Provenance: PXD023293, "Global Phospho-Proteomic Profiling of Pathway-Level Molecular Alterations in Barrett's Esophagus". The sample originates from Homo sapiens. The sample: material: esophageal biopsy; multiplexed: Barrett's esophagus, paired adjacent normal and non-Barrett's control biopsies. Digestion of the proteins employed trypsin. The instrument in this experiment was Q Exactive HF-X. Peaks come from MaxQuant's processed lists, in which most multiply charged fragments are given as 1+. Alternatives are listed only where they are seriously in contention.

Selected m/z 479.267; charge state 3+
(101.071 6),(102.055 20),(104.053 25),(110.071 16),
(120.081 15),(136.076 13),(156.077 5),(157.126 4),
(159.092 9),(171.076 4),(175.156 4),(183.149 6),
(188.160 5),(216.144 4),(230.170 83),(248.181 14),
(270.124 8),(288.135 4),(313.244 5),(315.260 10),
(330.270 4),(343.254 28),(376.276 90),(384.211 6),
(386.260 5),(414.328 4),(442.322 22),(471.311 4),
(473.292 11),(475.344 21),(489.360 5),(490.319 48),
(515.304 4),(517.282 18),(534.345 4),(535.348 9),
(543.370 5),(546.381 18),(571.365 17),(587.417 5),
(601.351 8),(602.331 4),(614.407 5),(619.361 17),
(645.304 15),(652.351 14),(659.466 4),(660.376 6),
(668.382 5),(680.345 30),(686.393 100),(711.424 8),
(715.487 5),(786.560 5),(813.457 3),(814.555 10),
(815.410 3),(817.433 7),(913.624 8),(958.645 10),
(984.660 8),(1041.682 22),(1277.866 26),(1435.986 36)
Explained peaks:
m/z 102.055: imm. E
m/z 104.053: imm. M
m/z 230.170: whole tag
m/z 315.260: a1
m/z 343.254: b1
m/z 376.276: y1
m/z 414.328: a2
m/z 442.322: b2
m/z 473.292: y2-NH3
m/z 490.319: y2
m/z 543.370: a3
m/z 571.365: b3
m/z 601.351: y3-H2O
m/z 602.331: y3-NH3
m/z 619.361: y3
m/z 668.382: b4-H2O
m/z 686.393: b4
m/z 817.433: b5
Putative peptide: (+229.16)-LVEDMENK(+229.16), probability 0.99
Modified residues: a TMT 6/10/11-plex tag on the N-terminus and a TMT 6/10/11-plex tag on K8; Molecular formula: C56[13C]8H108N12[15N]2O20S; Calculated monoisotopic mass: 1434.7794 Da; Intensity explained: 53%; Cleavages seen: 7 of 7; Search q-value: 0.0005; Source protein: F-actin-capping protein subunit beta (CAPZB, P47756); Position in protein: 216-223; Order taken from the database: none